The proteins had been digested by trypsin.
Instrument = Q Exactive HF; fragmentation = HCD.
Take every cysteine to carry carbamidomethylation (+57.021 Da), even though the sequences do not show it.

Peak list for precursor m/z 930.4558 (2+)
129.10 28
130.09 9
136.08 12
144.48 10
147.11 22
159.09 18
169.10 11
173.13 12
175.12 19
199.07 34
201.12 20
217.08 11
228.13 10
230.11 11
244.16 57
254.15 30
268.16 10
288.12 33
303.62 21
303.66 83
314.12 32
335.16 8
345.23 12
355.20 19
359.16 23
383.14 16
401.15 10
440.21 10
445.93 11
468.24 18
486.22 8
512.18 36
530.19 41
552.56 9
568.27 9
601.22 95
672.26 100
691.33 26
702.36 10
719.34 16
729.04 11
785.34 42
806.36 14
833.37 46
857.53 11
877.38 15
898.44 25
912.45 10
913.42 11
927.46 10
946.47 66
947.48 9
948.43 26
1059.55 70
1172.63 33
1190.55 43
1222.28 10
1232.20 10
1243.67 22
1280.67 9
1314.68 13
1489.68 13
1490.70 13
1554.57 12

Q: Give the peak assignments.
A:
  175.12 y1 +R
  345.23 y3 +GI
  691.33 y5 +CW
  806.36 y6 +D
  877.38 y7 +A
  948.43 y8 +A
  1190.55 y10 +NQ
  1489.68 y13 +DAI
  254.15 b3-18
  468.24 b5-18
  244.16 a3
  159.09 imm(W)

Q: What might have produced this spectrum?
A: ASIVDAINQAADCWGIR
Confidence: 0.99
Could also be: none

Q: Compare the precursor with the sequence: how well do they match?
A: The mass error is -1.4 ppm, as the calculated m/z is 930.4571.

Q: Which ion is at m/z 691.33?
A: That peak, m/z 691.33, is y5: the last 5 residues (CWGIR), charge 1+.

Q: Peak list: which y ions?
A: y1, y3, y5, y6, y7, y8, y10 and y13.